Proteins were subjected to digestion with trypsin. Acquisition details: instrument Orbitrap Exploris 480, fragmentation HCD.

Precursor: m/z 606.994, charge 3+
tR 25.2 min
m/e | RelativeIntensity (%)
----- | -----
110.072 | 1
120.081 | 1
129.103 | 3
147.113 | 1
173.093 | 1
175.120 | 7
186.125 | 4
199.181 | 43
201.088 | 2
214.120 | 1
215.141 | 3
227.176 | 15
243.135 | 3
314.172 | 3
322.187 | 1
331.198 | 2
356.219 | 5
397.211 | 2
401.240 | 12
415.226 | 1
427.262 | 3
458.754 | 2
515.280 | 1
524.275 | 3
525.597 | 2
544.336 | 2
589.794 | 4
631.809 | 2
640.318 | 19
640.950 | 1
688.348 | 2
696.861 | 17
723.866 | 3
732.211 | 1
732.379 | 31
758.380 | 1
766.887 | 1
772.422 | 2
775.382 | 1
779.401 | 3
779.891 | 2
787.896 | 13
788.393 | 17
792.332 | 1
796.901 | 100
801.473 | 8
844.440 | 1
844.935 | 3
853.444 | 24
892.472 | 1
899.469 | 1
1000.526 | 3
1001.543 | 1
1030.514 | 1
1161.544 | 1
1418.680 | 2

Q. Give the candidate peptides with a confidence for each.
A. IIEALTMMDKENVRR (very strong, 99%)

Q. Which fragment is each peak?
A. y13++ at 796.901, a2 at 199.181, y12++ at 732.379, y14++ at 853.444, y10++ at 640.318, y13-NH3++ at 788.393, y11++ at 696.861, b2 at 227.176, y13-H2O++ at 787.896, y6++ at 401.240, y6 at 801.473, y1 at 175.120, b3 at 356.219, y9++ at 589.794, int. NV-CO at 186.125, int. IEA at 314.172, b4 at 427.262, int. LT at 215.141, y12-NH3++ at 723.866, y8++ at 524.275, int. IE at 243.135, y14-NH3++ at 844.935, y4 at 544.336, int. EA at 201.088, y10-NH3++ at 631.809, y11-NH3++ at 688.348, y7++ at 458.754, y7-NH3 at 899.469, int. NV at 214.120, y14-H2O++ at 844.440, y8-NH3 at 1030.514, int. EA-CO at 173.093, y9-NH3 at 1161.544

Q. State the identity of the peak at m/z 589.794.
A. m/z 589.794 is identified as y9++, representing the last 9 residues (MMDKENVRR), charge 2+.

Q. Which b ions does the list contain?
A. b2, b3 and b4.